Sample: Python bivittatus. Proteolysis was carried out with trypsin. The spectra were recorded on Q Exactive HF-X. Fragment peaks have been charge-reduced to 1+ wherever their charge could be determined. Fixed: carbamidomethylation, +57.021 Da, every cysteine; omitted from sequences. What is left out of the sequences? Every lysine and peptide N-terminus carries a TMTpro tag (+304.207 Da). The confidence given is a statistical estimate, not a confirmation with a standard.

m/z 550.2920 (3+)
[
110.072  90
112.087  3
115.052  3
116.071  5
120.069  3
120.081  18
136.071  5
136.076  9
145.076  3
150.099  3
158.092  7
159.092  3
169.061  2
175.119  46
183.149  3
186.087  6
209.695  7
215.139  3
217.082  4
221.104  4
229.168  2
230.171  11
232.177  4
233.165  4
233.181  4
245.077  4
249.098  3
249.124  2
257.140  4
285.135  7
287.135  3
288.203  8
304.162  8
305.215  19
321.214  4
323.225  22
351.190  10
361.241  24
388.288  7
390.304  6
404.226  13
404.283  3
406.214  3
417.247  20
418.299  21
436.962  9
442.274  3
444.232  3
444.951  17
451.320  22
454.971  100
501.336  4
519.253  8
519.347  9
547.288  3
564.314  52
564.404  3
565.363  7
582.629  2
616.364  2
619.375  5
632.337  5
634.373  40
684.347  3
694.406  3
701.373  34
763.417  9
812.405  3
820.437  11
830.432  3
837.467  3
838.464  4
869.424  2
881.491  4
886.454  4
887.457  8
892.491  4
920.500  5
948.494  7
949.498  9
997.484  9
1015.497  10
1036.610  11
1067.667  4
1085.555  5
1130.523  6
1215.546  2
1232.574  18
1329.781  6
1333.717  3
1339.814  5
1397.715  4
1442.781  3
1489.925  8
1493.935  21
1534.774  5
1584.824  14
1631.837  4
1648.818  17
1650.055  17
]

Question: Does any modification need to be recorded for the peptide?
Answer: None to report.

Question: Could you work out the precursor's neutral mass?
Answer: The value is 1647.854 Da, the product of (m/z − 1.00728) and 3.

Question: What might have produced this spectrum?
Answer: LTDEGQHFLER
Est. probability: 0.99

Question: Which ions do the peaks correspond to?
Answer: 110.07 = imm(H) | 112.09 = imm(R-17) | 120.08 = imm(F) | 158.09 = y1-17 | 175.12 = y1 | 186.09 = int GQ | 217.08 = int TD | 245.08 = int DE | 257.14 = int HF-28 | 285.14 = int HF | 287.14 = y2-17 | 304.16 = y2 | 305.22 = cleaved tag | 351.19 = y5^2+ | 390.30 = a1 | 406.21 = y6-18^2+ | 417.25 = y3 | 418.30 = b1 | 501.34 = b2-18 | 519.35 = b2 | 547.29 = y4-17 | 564.31 = y4 | 616.36 = b3-18 | 634.37 = b3 | 684.35 = y5-17 | 701.37 = y5 | 763.42 = b4 | 812.41 = y6-17 | 820.44 = b5 | 869.42 = y7-17 | 886.45 = y7 | 920.50 = a6 | 948.49 = b6 | 997.48 = y8-18 | 1015.50 = y8 | 1085.56 = b7 | 1130.52 = y9

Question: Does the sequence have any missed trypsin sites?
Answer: No missed sites.

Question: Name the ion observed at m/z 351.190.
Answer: m/z 351.190 is labelled y5^2+, which refers to the last 5 residues (HFLER), charge 2+.